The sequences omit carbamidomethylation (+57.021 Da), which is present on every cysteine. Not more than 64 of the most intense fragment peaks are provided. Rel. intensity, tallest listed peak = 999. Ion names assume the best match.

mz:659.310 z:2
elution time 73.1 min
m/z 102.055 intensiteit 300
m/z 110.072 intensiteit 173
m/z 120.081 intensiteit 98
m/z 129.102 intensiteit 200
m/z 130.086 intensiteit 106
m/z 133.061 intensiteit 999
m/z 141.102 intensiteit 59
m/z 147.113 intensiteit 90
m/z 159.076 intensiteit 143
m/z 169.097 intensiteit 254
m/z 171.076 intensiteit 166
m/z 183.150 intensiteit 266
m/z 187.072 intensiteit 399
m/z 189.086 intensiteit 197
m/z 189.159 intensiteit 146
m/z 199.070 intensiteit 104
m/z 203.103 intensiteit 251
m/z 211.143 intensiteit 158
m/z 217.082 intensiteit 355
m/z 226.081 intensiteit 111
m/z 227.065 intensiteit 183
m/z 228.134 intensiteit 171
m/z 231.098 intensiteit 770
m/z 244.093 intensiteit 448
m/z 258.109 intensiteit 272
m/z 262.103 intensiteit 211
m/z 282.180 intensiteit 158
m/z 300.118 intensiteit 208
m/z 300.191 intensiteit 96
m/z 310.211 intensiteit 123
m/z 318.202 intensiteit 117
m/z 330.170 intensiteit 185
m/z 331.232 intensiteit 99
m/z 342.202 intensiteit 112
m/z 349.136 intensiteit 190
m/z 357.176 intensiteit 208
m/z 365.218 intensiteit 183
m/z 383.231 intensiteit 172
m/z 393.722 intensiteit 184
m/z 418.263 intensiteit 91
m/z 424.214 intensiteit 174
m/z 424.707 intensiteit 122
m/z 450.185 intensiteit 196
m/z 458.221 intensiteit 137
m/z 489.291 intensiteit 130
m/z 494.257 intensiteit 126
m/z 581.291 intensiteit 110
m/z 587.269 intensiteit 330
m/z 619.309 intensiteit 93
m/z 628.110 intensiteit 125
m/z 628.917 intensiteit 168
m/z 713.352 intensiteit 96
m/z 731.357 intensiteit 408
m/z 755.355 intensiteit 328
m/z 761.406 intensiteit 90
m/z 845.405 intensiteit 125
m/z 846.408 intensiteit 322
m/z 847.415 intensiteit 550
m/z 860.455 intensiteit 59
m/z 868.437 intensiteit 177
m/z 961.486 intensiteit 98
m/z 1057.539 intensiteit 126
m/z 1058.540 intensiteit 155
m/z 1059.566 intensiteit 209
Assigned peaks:
imm. E: 102.055
y1: 133.061
a2: 203.103
b2: 231.098
y2-H2O: 244.093
y2: 262.103
PAL internal: 282.180
b3: 330.170
y3: 349.136
EVQ internal: 357.176
PALT internal: 383.231
y4: 450.185
b4: 458.221
b5: 587.269
y7-H2O: 713.352
y7: 731.357
b7: 755.355
b8: 868.437
What it could be:
* TEVQEPALTSEN: 99%
Elemental formula: C54H88N14O24 | Calculated mass: 1316.6096 Da | Explained intensity: 42% | Protein: SON DNA and RNA binding protein (SON, A0A8V0YE42) | Position in protein: 1064-1075 | Protein's organism: Gallus gallus | Observed mass: 1316.605 Da | Residues the ladder does not order: T1-E2, P6-A7

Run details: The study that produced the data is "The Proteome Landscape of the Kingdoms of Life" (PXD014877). The sample was digested using trypsin. Note that the data were acquired on Q Exactive with HCD fragmentation.